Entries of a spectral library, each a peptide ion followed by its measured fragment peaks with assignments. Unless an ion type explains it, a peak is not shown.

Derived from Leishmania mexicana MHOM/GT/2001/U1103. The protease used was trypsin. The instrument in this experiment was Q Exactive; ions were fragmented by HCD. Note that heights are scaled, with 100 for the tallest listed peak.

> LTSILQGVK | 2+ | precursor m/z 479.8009
183.113 9 internal-SI-H2O
186.088 5 internal-QG
187.144 64 a2+
197.129 29 b2-H2O+
199.180 5 internal-IL-CO
201.123 25 internal-SI
215.139 29 b2+
227.175 4 internal-IL
242.150 24 internal-LQ
246.180 6 y2+
284.161 29 b3-H2O+
285.157 17 internal-QGV
299.172 29 internal-LQG
302.171 12 b3+
303.202 55 y3+
314.206 8 internal-SIL
397.245 4 b4-H2O+
398.241 8 internal-LQGV
413.250 17 y4-H2O+
414.234 35 y4-NH3+
431.261 39 y4+
544.345 80 y5+
657.429 23 y6+
744.462 100 y7+
845.510 47 y8+
Confidence: confident, 99%

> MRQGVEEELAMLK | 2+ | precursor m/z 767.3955
260.197 34 y2+
701.347 21 b6+
830.385 27 b7+
959.426 93 b8+
1072.519 35 b9+
1115.547 96 a10+
1143.551 75 b10+
1274.583 100 b11+
Confidence: confident, 99%

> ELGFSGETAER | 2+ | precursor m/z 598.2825
201.087 4 internal-AE
205.097 5 internal-GF
207.113 2 internal-FS-CO
215.139 66 a2+
217.098 2 internal-FS-H2O
225.123 33 b2-H2O+
235.108 4 internal-FS
243.134 8 b2+
256.094 1 internal-SGE-H2O
274.101 4 internal-SGE
282.144 4 b3-H2O+
287.136 6 y2-NH3+
292.129 5 internal-GFS
300.155 5 b3+
302.134 1 internal-ETA
304.161 2 y2+
358.171 5 y3-NH3+
375.198 6 y3+
459.216 1 y4-NH3+
476.247 32 y4+
516.243 1 b5-H2O+
587.279 4 y5-H2O+
605.288 8 y5+
644.300 2 y6-H2O+
662.310 55 y6+
731.328 7 y7-H2O+
749.342 100 y7+
896.411 16 y8+
935.419 6 y9-H2O+
936.409 4 y9-NH3+
953.432 73 y9+
Confidence: confident, 99%

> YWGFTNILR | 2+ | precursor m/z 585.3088
200.140 3 internal-NI-CO
205.097 4 internal-GF
216.098 6 internal-TN
228.135 3 internal-NI
244.108 4 internal-WG
271.176 4 y2-NH3+
288.135 2 internal-GFT-H2O
288.202 5 y2+
306.145 1 internal-GFT
322.154 30 a2+
329.181 3 internal-TNI
350.149 5 b2+
401.286 3 y3+
407.171 3 b3+
420.188 3 internal-GFTN
498.301 1 y4-NH3+
515.331 5 y4+
616.378 17 y5+
763.448 11 y6+
802.456 3 y7-H2O+
803.445 6 y7-NH3+
820.467 100 y7+
1006.548 12 y8+
Confidence: confident, 99%